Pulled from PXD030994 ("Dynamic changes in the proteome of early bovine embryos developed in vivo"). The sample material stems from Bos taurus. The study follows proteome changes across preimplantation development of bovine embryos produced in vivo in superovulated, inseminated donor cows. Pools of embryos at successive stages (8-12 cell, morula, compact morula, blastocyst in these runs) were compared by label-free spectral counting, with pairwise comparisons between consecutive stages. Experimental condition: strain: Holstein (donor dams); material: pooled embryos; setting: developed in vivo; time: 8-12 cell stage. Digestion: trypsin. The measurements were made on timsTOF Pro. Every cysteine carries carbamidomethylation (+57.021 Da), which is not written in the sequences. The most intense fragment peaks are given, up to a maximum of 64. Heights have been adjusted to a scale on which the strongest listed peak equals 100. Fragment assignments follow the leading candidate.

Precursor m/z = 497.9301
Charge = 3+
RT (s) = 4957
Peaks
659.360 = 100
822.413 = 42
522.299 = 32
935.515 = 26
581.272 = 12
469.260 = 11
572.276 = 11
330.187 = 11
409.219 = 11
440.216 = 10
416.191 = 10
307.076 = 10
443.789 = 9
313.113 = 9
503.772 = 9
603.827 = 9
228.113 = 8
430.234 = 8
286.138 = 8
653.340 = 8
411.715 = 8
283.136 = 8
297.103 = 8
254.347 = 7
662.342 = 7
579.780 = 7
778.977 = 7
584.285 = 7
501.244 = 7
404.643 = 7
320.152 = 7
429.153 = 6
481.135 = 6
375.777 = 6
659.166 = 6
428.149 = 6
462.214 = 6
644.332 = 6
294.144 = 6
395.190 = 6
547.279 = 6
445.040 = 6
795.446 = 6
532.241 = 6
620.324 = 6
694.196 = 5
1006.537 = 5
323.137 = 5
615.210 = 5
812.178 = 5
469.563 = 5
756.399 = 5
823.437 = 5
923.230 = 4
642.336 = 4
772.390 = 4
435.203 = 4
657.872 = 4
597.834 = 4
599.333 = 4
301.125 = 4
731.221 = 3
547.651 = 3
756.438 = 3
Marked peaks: y3+ +SFR = 409.219 | y4+ +L = 522.299 | y5+ +H = 659.360 | y5++ = 330.187 | y6+ +Y = 822.413 | y6++ = 411.715 | y7+ +L = 935.515 | y8+ +A = 1006.537 | y8++ = 503.772 | y9++ +S = 547.279 | y10++ +I = 603.827 | b3+ +GID = 286.138 | y5-NH3+ = 642.336 | internal-YH = 301.125 | internal-YHLS = 501.244
Rank 1: GIDISALYHLSFR, probability 0.99
Modified residues: none; Formula: C69H106N18O19; Mass error: -13.2 ppm; Matched intensity: 47%; Bond coverage: 8 of 12; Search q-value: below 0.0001; From protein: 1-aminocyclopropane-1-carboxylate synthase homolog (inactive) like (ACCSL, A0AAA9T1J8); Observed mass: 1490.768 Da; Residues the ladder does not order: G1-D3, S11-R13